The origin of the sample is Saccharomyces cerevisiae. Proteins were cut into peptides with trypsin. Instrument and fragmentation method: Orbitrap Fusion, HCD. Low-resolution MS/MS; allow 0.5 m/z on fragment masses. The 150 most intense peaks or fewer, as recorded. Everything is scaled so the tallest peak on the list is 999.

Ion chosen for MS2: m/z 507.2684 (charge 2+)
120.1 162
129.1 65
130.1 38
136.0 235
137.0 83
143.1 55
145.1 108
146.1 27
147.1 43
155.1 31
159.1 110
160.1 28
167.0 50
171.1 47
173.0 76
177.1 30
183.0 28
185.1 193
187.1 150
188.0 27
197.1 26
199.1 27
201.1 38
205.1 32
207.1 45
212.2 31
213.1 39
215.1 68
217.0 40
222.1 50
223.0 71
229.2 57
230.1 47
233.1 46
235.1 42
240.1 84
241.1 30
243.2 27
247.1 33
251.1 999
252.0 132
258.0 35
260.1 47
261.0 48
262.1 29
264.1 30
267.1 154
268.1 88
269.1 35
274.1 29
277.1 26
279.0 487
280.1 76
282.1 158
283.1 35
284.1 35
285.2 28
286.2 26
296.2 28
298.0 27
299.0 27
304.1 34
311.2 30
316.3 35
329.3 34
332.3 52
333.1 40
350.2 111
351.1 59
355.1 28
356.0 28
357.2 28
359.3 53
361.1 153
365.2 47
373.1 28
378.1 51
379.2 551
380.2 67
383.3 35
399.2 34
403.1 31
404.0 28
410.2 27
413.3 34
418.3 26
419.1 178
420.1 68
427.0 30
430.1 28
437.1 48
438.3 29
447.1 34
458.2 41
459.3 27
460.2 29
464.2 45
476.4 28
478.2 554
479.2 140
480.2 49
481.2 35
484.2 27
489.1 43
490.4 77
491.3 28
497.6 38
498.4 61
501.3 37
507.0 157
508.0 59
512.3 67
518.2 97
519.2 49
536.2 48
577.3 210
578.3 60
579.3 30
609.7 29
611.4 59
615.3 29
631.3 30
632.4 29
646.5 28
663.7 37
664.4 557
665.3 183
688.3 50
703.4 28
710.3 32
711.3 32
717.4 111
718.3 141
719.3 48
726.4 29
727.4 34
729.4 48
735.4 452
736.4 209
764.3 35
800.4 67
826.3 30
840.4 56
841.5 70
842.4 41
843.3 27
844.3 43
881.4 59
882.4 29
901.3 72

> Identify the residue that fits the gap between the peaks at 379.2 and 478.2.
A gap of 99.0 fits valine (V), residue mass 99.1.

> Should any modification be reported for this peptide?
Yes: a heavy SILAC label on R9.

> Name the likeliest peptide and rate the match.
DYASVVPPR[+10.0083]
Confidence: high
Next best: none close

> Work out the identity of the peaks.
136.0 imm. Y, 185.1 y1+, 240.1 y4++, 251.1 a2+, 261.0 b2-H2O+, 279.0 b2+, 282.1 y2+, 350.2 b3+, 361.1 y3-H2O+, 379.2 y3+, 380.2 y3+ 13C, 419.1 b4-H2O+, 420.1 b4-H2O+ 13C, 478.2 y4+, 479.2 y4+ 13C, 518.2 b5-H2O+, 536.2 b5+, 577.3 y5+, 578.3 y5+ 13C, 664.4 y6+, 665.3 y6+ 13C, 717.4 y7-H2O+, 718.3 y7-NH3+, 719.3 y7-NH3+ 13C, 735.4 y7+, 736.4 y7+ 13C

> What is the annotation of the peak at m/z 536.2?
m/z 536.2 corresponds to b5+, i.e. the first 5 residues (DYASV), charge 1+.

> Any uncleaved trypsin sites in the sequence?
Count: 0.